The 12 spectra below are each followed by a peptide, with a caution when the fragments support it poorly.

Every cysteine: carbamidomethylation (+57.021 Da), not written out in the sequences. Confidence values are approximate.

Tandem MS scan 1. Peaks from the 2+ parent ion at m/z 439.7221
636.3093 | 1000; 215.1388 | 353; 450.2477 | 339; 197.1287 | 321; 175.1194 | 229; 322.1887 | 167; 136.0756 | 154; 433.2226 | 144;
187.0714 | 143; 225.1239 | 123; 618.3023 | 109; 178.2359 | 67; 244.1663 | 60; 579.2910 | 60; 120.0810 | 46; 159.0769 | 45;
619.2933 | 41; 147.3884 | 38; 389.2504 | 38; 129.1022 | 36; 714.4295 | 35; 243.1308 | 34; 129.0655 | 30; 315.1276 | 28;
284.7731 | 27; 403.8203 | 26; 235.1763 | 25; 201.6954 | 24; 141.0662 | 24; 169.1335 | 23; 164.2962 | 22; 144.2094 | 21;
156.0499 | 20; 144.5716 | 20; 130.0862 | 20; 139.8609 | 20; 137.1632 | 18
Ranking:
1. ELGEQFR	high
Share of listed intensity explained: 70%
Marked peaks: y1 at 175.1194, y2 at 322.1887, y3 at 450.2477, y4 at 579.2910, y5 at 636.3093, y3-NH3 at 433.2226, y5-H2O at 618.3023, b2-H2O at 225.1239, a2 at 215.1388, int. GE-CO at 159.0769, int. GE at 187.0714, imm F at 120.0810

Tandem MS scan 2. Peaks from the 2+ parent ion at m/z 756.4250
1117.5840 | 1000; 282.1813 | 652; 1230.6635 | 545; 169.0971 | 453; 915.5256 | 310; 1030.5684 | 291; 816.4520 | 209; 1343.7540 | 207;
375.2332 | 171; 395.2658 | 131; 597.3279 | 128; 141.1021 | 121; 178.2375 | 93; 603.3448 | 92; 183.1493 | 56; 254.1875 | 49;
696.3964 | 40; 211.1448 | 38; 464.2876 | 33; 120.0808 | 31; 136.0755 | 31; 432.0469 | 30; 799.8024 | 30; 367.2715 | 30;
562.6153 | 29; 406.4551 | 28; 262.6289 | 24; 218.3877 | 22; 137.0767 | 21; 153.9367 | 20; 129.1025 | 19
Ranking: no peptide assigned

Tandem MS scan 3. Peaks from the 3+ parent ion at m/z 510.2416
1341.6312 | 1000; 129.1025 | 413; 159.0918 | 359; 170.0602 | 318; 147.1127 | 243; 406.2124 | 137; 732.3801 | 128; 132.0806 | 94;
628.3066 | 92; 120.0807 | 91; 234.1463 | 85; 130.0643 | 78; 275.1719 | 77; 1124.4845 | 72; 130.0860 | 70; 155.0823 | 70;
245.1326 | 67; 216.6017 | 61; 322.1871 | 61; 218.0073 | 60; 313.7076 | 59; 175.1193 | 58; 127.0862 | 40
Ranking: not identified

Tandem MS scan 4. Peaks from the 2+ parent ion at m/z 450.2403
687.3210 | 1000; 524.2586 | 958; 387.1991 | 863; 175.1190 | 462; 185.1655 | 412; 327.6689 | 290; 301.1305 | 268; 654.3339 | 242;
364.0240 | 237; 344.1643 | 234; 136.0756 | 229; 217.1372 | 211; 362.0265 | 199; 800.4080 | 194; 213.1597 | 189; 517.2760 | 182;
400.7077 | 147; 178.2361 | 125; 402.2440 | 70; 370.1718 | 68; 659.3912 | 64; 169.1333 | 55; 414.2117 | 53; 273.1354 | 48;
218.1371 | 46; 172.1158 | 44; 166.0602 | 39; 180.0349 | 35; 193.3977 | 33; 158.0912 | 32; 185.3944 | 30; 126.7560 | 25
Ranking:
1. VLYHPDR	high
Share of listed intensity explained: 73%
Marked peaks: y1 at 175.1190, y3 at 387.1991, y4 at 524.2586, y5 at 687.3210, y5^2 at 344.1643, y6 at 800.4080, y6^2 at 400.7077, b2 at 213.1597, y1-NH3 at 158.0912, y3-NH3 at 370.1718, a2 at 185.1655, int. YH-CO at 273.1354, int. YH at 301.1305, int. LYH at 414.2117, imm Y at 136.0756

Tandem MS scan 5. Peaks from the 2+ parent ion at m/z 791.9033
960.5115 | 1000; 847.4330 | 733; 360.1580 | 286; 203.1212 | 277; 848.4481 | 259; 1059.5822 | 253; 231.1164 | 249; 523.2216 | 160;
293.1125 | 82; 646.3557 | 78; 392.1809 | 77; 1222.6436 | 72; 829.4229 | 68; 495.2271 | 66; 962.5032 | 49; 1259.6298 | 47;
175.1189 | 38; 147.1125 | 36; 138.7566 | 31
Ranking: none found

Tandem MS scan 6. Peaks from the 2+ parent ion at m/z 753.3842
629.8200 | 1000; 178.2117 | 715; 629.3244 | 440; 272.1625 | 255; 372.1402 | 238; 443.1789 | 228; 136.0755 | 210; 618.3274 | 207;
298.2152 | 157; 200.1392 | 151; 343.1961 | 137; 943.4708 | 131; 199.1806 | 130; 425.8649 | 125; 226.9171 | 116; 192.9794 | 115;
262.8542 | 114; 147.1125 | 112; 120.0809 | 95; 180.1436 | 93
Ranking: unidentified

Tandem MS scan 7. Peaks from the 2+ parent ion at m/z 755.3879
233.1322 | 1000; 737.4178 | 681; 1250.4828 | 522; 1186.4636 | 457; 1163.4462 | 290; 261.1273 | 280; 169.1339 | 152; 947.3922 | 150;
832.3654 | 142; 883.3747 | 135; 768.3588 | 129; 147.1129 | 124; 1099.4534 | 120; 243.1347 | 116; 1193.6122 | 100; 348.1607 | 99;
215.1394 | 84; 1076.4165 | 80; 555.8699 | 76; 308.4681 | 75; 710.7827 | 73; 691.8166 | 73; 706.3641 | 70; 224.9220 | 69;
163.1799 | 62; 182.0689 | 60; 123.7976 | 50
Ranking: unidentified

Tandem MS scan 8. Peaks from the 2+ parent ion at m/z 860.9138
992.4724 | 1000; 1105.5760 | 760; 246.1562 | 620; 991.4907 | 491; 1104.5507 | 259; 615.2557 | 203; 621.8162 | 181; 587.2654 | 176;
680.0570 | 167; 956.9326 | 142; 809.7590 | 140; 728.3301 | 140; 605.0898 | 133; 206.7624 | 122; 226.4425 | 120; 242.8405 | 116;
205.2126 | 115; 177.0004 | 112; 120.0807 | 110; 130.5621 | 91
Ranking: unknown

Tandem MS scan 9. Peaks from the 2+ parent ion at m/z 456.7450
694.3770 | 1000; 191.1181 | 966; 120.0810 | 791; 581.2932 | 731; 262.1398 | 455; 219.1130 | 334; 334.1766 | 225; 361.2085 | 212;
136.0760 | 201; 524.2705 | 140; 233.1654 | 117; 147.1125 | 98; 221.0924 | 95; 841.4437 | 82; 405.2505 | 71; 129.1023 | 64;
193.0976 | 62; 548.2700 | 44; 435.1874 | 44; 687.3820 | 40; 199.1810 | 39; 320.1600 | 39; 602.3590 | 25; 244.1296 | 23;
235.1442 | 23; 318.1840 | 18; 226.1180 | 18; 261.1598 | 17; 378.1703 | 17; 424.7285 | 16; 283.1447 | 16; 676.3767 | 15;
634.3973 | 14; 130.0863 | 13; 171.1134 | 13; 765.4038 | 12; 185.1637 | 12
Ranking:
1. AFLGYVDK	very high
Share of listed intensity explained: 94%
Marked peaks: y1 at 147.1125, y2 at 262.1398, y3 at 361.2085, y4 at 524.2705, y5 at 581.2932, y6 at 694.3770, y7 at 841.4437, b2 at 219.1130, y1-H2O at 129.1023, y1-NH3 at 130.0863, y2-H2O at 244.1296, a2 at 191.1181, int. LG at 171.1134, int. GY-CO at 193.0976, int. GY at 221.0924, int. FL-CO at 233.1654, int. FL at 261.1598, int. FLG at 318.1840, int. GYV at 320.1600, int. LGY at 334.1766, int. GYVD at 435.1874, imm F at 120.0810, imm Y at 136.0760

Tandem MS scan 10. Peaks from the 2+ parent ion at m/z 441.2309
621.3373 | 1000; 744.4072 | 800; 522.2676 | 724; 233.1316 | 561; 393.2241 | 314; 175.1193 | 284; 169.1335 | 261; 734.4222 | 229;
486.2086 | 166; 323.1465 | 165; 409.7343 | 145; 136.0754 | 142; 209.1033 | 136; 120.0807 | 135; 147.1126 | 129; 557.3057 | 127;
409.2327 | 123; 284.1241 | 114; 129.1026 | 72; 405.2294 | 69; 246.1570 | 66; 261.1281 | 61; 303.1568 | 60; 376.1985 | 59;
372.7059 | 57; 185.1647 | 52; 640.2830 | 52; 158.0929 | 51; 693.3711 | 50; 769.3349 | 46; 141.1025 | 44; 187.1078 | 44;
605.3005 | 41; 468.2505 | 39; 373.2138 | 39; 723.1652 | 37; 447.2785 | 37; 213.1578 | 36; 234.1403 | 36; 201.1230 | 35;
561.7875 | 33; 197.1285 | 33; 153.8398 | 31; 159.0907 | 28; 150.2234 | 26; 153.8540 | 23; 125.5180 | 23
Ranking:
1. M[+15.9949]LVEFAR	very high
Share of listed intensity explained: 53%
Marked peaks: y1 at 175.1193, y2 at 246.1570, y3 at 393.2241, y4 at 522.2676, y5 at 621.3373, y6 at 734.4222, b2 at 261.1281, y1-NH3 at 158.0929, y3-NH3 at 376.1985, b2-CH4SO at 197.1285, a2 at 233.1316, parent-CH4SO^2 at 409.2327, imm F at 120.0807

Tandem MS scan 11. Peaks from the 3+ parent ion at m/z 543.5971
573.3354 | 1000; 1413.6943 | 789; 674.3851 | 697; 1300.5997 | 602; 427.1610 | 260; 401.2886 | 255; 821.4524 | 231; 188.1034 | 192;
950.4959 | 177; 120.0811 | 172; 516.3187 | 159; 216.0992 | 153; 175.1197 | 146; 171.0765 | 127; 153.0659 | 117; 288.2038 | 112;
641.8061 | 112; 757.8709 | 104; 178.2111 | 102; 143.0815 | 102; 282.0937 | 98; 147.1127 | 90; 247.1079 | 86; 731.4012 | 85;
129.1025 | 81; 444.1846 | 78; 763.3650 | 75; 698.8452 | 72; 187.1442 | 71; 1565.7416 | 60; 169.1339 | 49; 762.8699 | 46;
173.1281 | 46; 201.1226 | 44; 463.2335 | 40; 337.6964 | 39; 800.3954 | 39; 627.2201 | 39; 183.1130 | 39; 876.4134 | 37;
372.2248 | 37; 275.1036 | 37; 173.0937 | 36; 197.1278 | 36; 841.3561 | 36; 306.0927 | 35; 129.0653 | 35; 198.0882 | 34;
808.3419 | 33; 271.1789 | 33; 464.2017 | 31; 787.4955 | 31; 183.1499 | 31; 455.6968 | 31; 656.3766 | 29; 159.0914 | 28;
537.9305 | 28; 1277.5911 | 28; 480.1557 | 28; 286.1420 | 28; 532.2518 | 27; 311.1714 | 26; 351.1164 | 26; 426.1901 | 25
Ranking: unknown

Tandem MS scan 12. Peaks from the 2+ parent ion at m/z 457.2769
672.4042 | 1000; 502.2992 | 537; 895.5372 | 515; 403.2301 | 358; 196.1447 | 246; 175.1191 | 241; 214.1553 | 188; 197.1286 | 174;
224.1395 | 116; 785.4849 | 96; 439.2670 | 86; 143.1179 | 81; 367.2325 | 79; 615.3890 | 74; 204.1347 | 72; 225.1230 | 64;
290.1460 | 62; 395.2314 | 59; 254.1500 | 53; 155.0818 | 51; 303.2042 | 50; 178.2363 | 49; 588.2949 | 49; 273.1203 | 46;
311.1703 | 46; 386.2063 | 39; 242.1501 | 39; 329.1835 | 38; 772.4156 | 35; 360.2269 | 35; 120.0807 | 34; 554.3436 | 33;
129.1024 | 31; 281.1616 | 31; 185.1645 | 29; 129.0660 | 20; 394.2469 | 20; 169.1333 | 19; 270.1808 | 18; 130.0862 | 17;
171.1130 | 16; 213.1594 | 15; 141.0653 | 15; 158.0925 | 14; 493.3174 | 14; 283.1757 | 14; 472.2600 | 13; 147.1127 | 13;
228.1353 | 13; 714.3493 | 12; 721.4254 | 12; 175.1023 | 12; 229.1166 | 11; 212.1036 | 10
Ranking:
1. QLGLVLDR	very high
Share of listed intensity explained: 63%
Marked peaks: y1 at 175.1191, y2 at 290.1460, y3 at 403.2301, y4 at 502.2992, y5 at 615.3890, y6 at 672.4042, y7 at 785.4849, b2 at 242.1501, y1-NH3 at 158.0925, y2-NH3 at 273.1203, y3-NH3 at 386.2063, b2-H2O at 224.1395, b2-NH3 at 225.1230, b3-H2O at 281.1616, b4-H2O at 394.2469, b4-NH3 at 395.2314, b5-H2O at 493.3174, b7-H2O at 721.4254, a2 at 214.1553, int. LG-CO at 143.1179, int. LG at 171.1130, int. LV-CO at 185.1645, int. LV at 213.1594, int. LD at 229.1166, int. GLV at 270.1808

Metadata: Organisms in this study: Spodoptera frugiperda and Trichoplusia ni. Digestion enzyme: trypsin. The software merged each recognised isotope cluster into one peak at charge 1.